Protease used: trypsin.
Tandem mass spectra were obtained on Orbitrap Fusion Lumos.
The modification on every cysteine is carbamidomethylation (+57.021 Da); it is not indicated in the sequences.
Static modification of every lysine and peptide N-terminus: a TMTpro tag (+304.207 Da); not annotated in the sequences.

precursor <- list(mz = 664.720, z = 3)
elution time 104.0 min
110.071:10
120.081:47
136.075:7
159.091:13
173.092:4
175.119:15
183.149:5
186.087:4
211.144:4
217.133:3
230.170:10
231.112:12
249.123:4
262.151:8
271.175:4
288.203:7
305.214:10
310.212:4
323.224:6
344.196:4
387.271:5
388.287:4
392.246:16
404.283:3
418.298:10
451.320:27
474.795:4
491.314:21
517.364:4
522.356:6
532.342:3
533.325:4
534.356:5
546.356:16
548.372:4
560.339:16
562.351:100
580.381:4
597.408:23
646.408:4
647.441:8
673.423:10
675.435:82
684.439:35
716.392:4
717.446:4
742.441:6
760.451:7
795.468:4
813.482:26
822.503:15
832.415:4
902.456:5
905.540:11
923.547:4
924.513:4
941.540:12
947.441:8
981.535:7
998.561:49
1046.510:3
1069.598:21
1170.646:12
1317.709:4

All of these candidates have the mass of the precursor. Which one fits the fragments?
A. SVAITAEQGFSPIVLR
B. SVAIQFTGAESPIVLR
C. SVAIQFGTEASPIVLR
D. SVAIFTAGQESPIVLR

Select D (SVAIFTAGQESPIVLR). The matched b and y ions number 10 for A, 12 for B, 10 for C and 17 for D.

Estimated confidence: 99%
Fragment annotation: [(562.35, "b3"), (675.44, "b4"), (998.56, "y9"), (120.08, "imm. F"), (684.44, "y6"), (813.48, "y7"), (597.41, "y5"), (491.31, "b2"), (1069.60, "y10"), (392.25, "b1"), (175.12, "y1"), (822.50, "b5"), (231.11, "internal-FT-H2O"), (1170.65, "y11"), (941.54, "y8"), (905.54, "b6-H2O"), (305.21, "whole tag"), (647.44, "a4"), (981.54, "y9-NH3"), (288.20, "y2"), (387.27, "y3"), (534.36, "a3"), (183.15, "internal-PI-CO"), (211.14, "internal-PI"), (186.09, "internal-GQ"), (173.09, "internal-TA"), (795.47, "y7-H2O"), (923.55, "b6"), (249.12, "internal-FT"), (1317.71, "y12"), (310.21, "internal-PIV"), (924.51, "y8-NH3"), (580.38, "y5-NH3"), (271.18, "y2-NH3")]